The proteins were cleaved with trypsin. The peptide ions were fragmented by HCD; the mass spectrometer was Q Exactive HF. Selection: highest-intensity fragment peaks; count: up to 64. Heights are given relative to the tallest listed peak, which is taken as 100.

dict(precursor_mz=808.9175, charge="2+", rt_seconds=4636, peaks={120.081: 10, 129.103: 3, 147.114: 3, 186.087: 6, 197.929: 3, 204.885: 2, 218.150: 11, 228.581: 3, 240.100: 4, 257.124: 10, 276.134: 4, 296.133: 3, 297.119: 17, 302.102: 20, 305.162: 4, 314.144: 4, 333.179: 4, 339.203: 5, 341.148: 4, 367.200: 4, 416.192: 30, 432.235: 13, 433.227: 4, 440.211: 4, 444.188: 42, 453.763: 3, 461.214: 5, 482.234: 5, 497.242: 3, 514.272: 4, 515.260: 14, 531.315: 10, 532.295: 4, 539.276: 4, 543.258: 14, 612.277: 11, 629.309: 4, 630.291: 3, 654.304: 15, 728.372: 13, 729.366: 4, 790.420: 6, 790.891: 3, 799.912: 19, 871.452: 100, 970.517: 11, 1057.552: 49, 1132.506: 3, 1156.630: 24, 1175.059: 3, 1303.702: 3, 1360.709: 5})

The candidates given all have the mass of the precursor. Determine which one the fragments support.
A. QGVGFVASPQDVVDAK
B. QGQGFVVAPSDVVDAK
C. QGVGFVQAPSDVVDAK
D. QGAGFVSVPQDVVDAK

QGAGFVSVPQDVVDAK, listed as D.

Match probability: 99%
Marked peaks:
* 147.114 = y1
* 218.150 = y2
* 333.179 = y3
* 531.315 = y5
* 871.452 = y8
* 970.517 = y9
* 1057.552 = y10
* 1156.630 = y11
* 1303.702 = y12
* 1360.709 = y13
* 186.087 = b2
* 257.124 = b3
* 314.144 = b4
* 461.214 = b5
* 129.103 = y1-H2O
* 240.100 = b3-NH3
* 296.133 = b4-H2O
* 297.119 = b4-NH3
* 444.188 = b5-NH3
* 543.258 = b6-NH3
* 629.309 = b7-H2O
* 630.291 = b7-NH3
* 728.372 = b8-H2O
* 729.366 = b8-NH3
* 799.912 = prec-H2O^2+
* 276.134 = AGF internal
* 341.148 = PQD internal
* 440.211 = VPQD internal
* 120.081 = Imm-F